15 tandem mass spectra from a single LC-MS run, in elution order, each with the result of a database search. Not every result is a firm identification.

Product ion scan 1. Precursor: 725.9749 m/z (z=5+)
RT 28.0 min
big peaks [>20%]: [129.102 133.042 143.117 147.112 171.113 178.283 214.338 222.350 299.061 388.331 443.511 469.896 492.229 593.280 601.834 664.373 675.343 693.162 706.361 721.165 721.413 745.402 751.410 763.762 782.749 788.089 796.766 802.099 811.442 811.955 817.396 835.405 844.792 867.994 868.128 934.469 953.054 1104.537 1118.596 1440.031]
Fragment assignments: 147.112 (y1); 492.229 (y4); 593.280 (y5); 706.361 (y6); 835.405 (y7); 934.469 (y8); 171.113 (b2); 953.054 (b17^2+); 763.762 (b20^3+); 802.099 (b21^3+); 844.792 (b22^3+); 129.102 (y1-18); 817.396 (y7-18); 143.117 (a2); 133.042 (imm(C(cam)))
Peptide call: AVPEHAARLQRLAQIHIQQQDQC(+57.02)VEITEESK (prob. 90%)
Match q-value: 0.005
Order not fixed by the main ion series: A1-V2, P3-I17, E28-S30

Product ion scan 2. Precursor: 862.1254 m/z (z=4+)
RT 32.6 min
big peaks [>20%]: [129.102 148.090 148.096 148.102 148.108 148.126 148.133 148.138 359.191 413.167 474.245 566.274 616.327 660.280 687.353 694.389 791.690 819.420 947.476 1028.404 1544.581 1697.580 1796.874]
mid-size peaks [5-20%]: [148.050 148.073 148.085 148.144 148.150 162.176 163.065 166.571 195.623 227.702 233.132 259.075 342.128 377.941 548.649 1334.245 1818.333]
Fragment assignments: 359.191 (y3); 660.280 (y6); 1544.581 (y14); 1028.404 (y19^2+); 566.274 (b5); 819.420 (b8); 947.476 (b9); 474.245 (b9^2+); 129.102 (y1-18); 233.132 (a2); 342.128 (PED internal); 413.167 (PEDA internal)
Peptide call: M(+15.99)LPHAPGVQMQAIPEDAVHEDSGDEDGEDPDK (prob. 60%)

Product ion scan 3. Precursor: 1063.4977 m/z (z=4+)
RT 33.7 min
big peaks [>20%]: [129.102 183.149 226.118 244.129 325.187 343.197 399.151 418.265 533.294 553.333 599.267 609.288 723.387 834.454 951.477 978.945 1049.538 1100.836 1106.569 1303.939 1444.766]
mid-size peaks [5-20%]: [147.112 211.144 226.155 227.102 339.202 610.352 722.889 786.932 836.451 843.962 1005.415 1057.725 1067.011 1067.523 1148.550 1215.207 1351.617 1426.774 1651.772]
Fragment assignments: 147.112 (y1); 418.265 (y4); 533.294 (y5); 834.454 (y8); 1049.538 (y10); 1106.569 (y11); 1444.766 (y14); 722.889 (y14^2+); 786.932 (y15^2+); 843.962 (y16^2+); 1067.011 (y20^2+); 1148.550 (y21^2+); 1351.617 (y25^2+); 1100.836 (y30^3+); 244.129 (b2); 343.197 (b3); 553.333 (b5); 610.352 (b6); 836.451 (b8); 951.477 (b9); 129.102 (y1-18); 226.118 (b2-18); 227.102 (b2-17); 325.187 (b3-18); 183.149 (PL-28 internal); 211.144 (PL internal); 226.155 (PK internal); 339.202 (PLQ internal); 399.151 (GPED internal); 599.267 (PKEED internal); 609.288 (PLGPED internal); 723.387 (y14^2+ isotope)
Peptide call: KDVPLGPEDPKEEDGSFDYSDEDNKPLQGSQTSLDGTIK (prob. 90%)
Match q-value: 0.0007
Order not fixed by the main ion series: K1-D2, P4-L5, P7-E8, P10-D14, G15-D18, S20-D23, P26-Q28, S30-Q31, T32-L34, G36-I38

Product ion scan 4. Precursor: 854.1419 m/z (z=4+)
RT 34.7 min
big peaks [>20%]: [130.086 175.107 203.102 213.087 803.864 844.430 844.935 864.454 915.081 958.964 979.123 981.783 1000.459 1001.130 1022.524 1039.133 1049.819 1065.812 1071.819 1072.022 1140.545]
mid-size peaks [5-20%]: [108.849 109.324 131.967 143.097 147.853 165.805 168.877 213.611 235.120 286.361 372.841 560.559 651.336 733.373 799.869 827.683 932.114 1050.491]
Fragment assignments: 844.430 (y15^2+); 958.964 (y17^2+); 1072.022 (y19^2+); 1140.545 (y20^2+); 1000.459 (y27^3+); 203.102 (b2); 175.107 (a2); 844.935 (y15^2+ isotope)
Peptide call: TTPDGSIGEM(+15.99)EHPENDLRPLPDVAMTGTC(+57.02)TR (prob. 60%)

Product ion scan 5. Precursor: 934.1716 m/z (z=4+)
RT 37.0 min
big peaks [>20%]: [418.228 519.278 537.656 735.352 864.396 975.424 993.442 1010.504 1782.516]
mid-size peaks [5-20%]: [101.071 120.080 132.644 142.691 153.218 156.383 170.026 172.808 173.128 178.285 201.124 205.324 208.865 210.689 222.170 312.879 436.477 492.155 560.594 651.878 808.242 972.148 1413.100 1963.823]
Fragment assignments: 418.228 (y4); 519.278 (y5); 735.352 (y7); 864.396 (y8); 993.442 (y9); 201.124 (b2); 975.424 (y9-18); 173.128 (a2); 101.071 (imm(Q)); 120.080 (imm(F))
Peptide call: VTFSATSQAQELQDPSQHSYYDSGLEESETPSSK (prob. 60%)

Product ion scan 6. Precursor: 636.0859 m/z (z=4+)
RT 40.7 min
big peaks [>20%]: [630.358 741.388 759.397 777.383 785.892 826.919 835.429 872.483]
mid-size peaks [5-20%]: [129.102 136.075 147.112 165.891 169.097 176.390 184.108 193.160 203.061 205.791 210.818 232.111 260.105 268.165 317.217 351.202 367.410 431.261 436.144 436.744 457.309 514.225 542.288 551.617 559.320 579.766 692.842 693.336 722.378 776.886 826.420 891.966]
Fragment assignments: 147.112 (y1); 317.217 (y3); 431.261 (y4); 559.320 (y5); 630.358 (y6); 759.397 (y7); 872.483 (y8); 436.744 (y8^2+); 260.105 (b2); 785.892 (b14^2+); 835.429 (b15^2+); 891.966 (b16^2+); 129.102 (y1-18); 542.288 (y5-17); 741.388 (y7-18); 692.842 (b12-18^2+); 693.336 (b12-17^2+); 776.886 (b14-18^2+); 777.383 (b14-17^2+); 826.420 (b15-18^2+); 826.919 (b15-17^2+); 232.111 (a2); 169.097 (PA internal); 268.165 (PAV internal)
Peptide call: QMSVKEDLDKVEPAVIEAQNAVK (prob. 90%)
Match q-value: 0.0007
Order not fixed by the main ion series: Q1-M2, S3-A14, A21-V22

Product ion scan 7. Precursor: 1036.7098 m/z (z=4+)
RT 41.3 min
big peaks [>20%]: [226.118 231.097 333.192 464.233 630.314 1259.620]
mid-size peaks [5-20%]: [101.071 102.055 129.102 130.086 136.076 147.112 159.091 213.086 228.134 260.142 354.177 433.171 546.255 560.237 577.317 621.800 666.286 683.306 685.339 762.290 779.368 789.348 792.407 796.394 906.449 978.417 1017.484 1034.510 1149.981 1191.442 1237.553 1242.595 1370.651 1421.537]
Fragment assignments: 147.112 (y1); 333.192 (y2); 464.233 (y3); 577.317 (y4); 792.407 (y6); 906.449 (y7); 1034.510 (y8); 1259.620 (y10); 630.314 (y10^2+); 978.417 (b9); 1237.553 (b11); 1149.981 (b21^2+); 129.102 (y1-18); 130.086 (y1-17); 1017.484 (y8-17); 1242.595 (y10-17); 621.800 (y10-17^2+); 1370.651 (y11-17); 685.339 (y11-18^2+); 433.171 (b4-18); 546.255 (b5-18); 789.348 (b7-17); 213.086 (TE-18 internal); 226.118 (QP internal); 228.134 (LN internal); 231.097 (TE internal); 260.142 (MK internal); 354.177 (QPQ internal); 560.237 (PPSYD internal); 683.306 (PQQNSQ internal); 101.071 (imm(Q)); 102.055 (imm(E)); 136.076 (imm(Y)); 159.091 (imm(W))
Peptide call: YGTELNQGDMKPPSYDSDEGNETEVQPQQNSQLMWK (prob. 90%)
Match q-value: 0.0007
Order not fixed by the main ion series: Y1-D9, M10-K11, P12-N21, E22-Q26, P27-Q28, S31-Q32

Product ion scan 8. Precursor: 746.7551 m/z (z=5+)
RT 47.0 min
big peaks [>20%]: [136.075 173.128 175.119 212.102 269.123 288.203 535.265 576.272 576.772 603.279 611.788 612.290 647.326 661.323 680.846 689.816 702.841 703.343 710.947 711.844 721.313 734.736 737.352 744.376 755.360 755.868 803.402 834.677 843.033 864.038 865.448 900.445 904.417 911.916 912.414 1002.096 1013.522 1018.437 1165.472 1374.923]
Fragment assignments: 175.119 (y1); 288.203 (y2); 535.265 (y4); 1018.437 (y9); 1165.472 (y10); 721.313 (y12^2+); 911.916 (y16^2+); 576.272 (b10^2+); 611.788 (b11^2+); 661.323 (b12^2+); 711.844 (b13^2+); 755.360 (b14^2+); 702.841 (b13-18^2+); 269.123 (PNG internal); 136.075 (imm(Y)); 576.772 (b10^2+ isotope); 612.290 (b11^2+ isotope); 703.343 (b13-18^2+ isotope); 755.868 (b14^2+ isotope); 912.414 (y16^2+ isotope)
Peptide call: MIHSM(+15.99)VAHLDAVTSLAVDPNGIYLM(+15.99)SGSHDC(+57.02)SIR (prob. 50%); alternatively M(+15.99)IHSMVAHLDAVTSLAVDPNGIYLM(+15.99)SGSHDC(+57.02)SIR (prob. 35%)
Same sequence; the site is what is uncertain.

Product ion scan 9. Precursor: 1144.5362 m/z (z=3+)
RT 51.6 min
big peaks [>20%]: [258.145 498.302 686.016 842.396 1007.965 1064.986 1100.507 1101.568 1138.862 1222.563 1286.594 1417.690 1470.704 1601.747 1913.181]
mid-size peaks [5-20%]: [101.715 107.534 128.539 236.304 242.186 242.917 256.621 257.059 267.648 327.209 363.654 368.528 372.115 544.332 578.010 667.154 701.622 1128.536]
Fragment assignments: 1101.568 (y9); 1417.690 (y12); 842.396 (y14^2+); 498.302 (b4); 1128.536 (b10); 1470.704 (b13); 1601.747 (b14); 1007.965 (b17^2+); 1064.986 (b18^2+); 1100.507 (b19^2+); 1222.563 (b21^2+); 1286.594 (b22^2+); 1138.862 (parent-17^3+)
Peptide call: RIIDEEGVESINDMFHENAMLQTENNNLR (prob. 90%)
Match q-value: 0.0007
Order not fixed by the main ion series: R1-D4, E5-S10, I11-D13, H16-E17, T23-R29

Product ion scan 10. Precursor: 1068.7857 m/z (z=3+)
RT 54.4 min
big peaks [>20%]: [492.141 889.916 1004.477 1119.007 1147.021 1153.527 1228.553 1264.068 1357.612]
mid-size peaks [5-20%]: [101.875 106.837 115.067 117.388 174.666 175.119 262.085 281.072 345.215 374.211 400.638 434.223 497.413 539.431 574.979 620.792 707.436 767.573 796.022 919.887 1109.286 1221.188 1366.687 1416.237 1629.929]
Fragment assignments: 175.119 (y1); 1153.527 (y9); 889.916 (y14^2+); 1147.021 (y19^2+); 1228.553 (y20^2+); 1264.068 (y21^2+); 262.085 (b2); 492.141 (b4)
Peptide call: M(+15.99)NDDWAYGNDIDARPWDFQAEEC(+57.02)TLR (prob. 90%)
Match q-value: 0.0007
Order not fixed by the main ion series: M1-N2, G8-D12, A13-D17, F18-L25

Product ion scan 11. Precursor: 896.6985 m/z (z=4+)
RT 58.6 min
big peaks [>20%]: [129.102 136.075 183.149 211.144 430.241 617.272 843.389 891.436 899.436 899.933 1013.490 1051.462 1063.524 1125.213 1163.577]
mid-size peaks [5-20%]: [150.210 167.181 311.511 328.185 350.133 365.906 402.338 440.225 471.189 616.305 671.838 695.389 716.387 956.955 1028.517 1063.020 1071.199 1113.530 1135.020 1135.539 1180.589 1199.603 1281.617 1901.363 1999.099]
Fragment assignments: 430.241 (y4); 616.305 (y6); 891.436 (y9); 1051.462 (y10); 899.436 (y17^2+); 956.955 (y18^2+); 1013.490 (y19^2+); 1063.020 (y20^2+); 1125.213 (y33^3+); 211.144 (b2); 671.838 (b14-18^2+); 183.149 (a2); 328.185 (VID internal); 350.133 (YEG internal); 136.075 (imm(Y)); 899.933 (y17^2+ isotope); 1063.524 (y20^2+ isotope)
Peptide call: PLYEGLGSGGEKTAVVIDLGEAFTKC(+57.02)GFAGETGPR (prob. 90%)
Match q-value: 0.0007
Order not fixed by the main ion series: P1-L2, Y3-V15, L19-K25, G27-A29, G30-E31, T32-R35

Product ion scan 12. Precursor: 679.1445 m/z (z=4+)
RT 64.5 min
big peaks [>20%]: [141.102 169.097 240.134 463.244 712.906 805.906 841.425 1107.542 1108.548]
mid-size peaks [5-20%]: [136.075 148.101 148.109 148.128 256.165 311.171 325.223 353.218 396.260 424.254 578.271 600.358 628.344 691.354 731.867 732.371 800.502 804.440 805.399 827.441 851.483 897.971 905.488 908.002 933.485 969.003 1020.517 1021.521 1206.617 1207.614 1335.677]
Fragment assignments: 712.906 (y12^2+); 908.002 (y15^2+); 800.502 (b7); 136.075 (imm(Y))
Peptide call: FKIQLVAVNYIPEVRIMSIPNLR (prob. 60%)

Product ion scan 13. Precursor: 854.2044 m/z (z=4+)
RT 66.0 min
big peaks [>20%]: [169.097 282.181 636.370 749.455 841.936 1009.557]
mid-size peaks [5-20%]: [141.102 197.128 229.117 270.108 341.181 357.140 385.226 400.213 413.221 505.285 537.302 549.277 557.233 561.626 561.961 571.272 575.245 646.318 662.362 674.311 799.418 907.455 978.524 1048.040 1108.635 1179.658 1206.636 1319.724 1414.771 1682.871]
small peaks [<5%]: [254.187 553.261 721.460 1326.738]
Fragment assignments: 549.277 (y4); 662.362 (y5); 799.418 (y6); 400.213 (y6^2+); 1009.557 (y8); 505.285 (y8^2+); 1108.635 (y9); 1179.658 (y10); 1326.738 (y11); 1682.871 (y15); 841.936 (y15^2+); 561.626 (y15^3+); 907.455 (y16^2+); 1048.040 (y19^2+); 229.117 (b2); 571.272 (b6); 1206.636 (b12); 1319.724 (b13); 553.261 (b6-18); 141.102 (AP-28 internal); 169.097 (AP internal); 197.128 (PV internal); 270.108 (PGD internal); 282.181 (LPA internal); 341.181 (PDK internal); 357.140 (PGDS internal); 413.221 (PAIM internal); 537.302 (PDKPV internal); 575.245 (PGDSFA internal); 636.370 (PDKPVV internal); 561.961 (y15^3+ isotope)
Peptide call: LDSPSAPDKPVVLPAIMPGDSFAVPLHLTSWR (prob. 90%)
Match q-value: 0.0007
Order not fixed by the main ion series: L1-D2, S3-A6, P7-V12, P14-I16, P18-S21, P25-L26, T29-R32

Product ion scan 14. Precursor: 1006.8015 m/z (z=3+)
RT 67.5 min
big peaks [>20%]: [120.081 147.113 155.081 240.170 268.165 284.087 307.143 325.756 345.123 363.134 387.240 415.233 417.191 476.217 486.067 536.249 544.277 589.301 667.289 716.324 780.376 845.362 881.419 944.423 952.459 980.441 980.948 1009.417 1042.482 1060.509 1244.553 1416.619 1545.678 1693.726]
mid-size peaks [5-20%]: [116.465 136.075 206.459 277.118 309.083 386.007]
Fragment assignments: 147.113 (y1); 307.143 (y2); 536.249 (y4); 667.289 (y5); 780.376 (y6); 881.419 (y7); 952.459 (y8); 1244.553 (y10); 1416.619 (y12); 980.441 (y17^2+); 363.134 (b3); 476.217 (b4); 589.301 (b5); 417.191 (y3-18); 345.123 (b3-18); 1042.482 (b10-17); 155.081 (PG internal); 268.165 (PGL internal); 277.118 (FE internal); 415.233 (PGLF internal); 544.277 (PGLFE internal); 120.081 (imm(F)); 136.075 (imm(Y)); 980.948 (y17^2+ isotope)
Peptide call: M(+15.99)NTLLANGEVPGLFEGDEYATLMTQC(+57.02)K (prob. 99%)
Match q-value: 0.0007
Order not fixed by the main ion series: M1-T3, A6-V10, P11-E15, G16-D17, E18-Y19, T24-Q25

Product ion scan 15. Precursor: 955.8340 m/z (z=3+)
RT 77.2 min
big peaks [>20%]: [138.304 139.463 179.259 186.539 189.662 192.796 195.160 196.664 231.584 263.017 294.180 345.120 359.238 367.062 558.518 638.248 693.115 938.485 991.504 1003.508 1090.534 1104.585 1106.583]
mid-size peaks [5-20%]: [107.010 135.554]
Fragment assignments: 359.238 (y3); 1003.508 (y9); 1090.534 (y10); 991.504 (b8); 1104.585 (b9)
Peptide call: SIIMRENFIPTIVNFSAEEISDAIR (prob. 60%)

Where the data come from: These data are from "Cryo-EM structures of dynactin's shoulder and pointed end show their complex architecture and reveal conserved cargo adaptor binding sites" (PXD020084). The material is from Homo sapiens. Structural study of the dynactin complex combining cryo-EM with crosslinking mass spectrometry to build models of the shoulder and pointed end. Purified dynactin was crosslinked with BS3, digested, and crosslinked peptides were enriched by strong cation exchange and size exclusion chromatography fractionation before LC-MS/MS; crosslinks support subunit assignment. Experimental condition: run type: fraction series; material: purified dynactin complex from brain; treatment: BS3 crosslinking; dose: 1.5 mM BS3; time: 2 hours crosslinking at 4 °C; extract: peptide size exclusion crosslink enrichment; fraction: SEC fraction 9. Protease for the digest: trypsin. Instrument for these spectra: Orbitrap Fusion Lumos.